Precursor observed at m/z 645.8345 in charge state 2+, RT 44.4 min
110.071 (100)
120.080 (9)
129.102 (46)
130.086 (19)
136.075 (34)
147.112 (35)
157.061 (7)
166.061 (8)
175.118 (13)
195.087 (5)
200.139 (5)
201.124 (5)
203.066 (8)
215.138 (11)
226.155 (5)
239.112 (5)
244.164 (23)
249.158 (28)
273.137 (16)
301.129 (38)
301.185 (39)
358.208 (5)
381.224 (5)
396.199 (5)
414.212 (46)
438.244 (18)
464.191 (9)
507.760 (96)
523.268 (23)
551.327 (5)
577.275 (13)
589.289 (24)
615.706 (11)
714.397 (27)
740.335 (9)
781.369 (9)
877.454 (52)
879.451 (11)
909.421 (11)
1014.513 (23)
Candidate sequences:
* IYHYYIHGPK, confident
Modified residues: none
Elemental formula: C64H87N15O14
Calculated mass: 1289.6557 Da
Precursor mass error: -1.0 ppm
Share of listed intensity explained: 81%
Bond coverage: 9 of 9
Source protein: Structural maintenance of chromosomes flexible hinge domain-containing protein 1 (SMCHD1, A6NHR9)
Location: 349-358
Species: Homo sapiens
Measured neutral mass: 1289.654 Da
Order not shown by the fragments: none
What each peak is:
immonium H 110.07
y8 2+ 507.76
y7 877.45
b3 414.21
y1-H2O 129.10
y3 301.19
internal-YH 301.13
y1 147.11
immonium Y 136.08
a2 249.16
y6 714.40
y9 2+ 589.29
y2 244.16
y8 1014.51
y1-NH3 130.09
y4 438.24
b4 577.28
b5 740.34
internal-YHY 464.19
y5 551.33
y2-H2O 226.16
internal-HG 195.09
b3-H2O 396.20

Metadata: Sampled organism(s): Homo sapiens. The sample: strain: K562; treatment: none (nuclear proteome); extract: nuclear extract, FASP digest; method: label-free, SAX fractionation; fraction: SAX pH 8. The technique used to fragment the peptides was HCD.